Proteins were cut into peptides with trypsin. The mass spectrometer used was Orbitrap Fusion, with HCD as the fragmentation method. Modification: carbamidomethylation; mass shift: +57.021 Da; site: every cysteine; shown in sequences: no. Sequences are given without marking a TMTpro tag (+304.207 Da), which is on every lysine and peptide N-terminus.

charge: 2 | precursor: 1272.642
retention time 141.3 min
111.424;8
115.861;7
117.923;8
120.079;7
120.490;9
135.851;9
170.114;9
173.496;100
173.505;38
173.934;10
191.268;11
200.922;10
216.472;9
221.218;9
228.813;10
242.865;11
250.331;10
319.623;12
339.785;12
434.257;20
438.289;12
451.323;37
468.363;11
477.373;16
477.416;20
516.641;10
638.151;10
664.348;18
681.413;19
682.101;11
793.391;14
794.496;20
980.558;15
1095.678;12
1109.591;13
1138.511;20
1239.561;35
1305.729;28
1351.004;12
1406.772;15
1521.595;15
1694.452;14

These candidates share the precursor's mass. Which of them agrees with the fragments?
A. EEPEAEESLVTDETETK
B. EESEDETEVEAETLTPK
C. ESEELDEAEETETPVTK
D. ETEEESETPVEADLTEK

The answer is ETEEESETPVEADLTEK, option D.

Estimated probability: 99%
Peaks accounted for: 434.257 is b1, 451.323 is y1, 664.348 is b3, 681.413 is y3, 793.391 is b4, 794.496 is y4, 980.558 is y6, 1109.591 is y7, 1138.511 is b7, 1239.561 is b8, 1305.729 is y9, 1406.772 is y10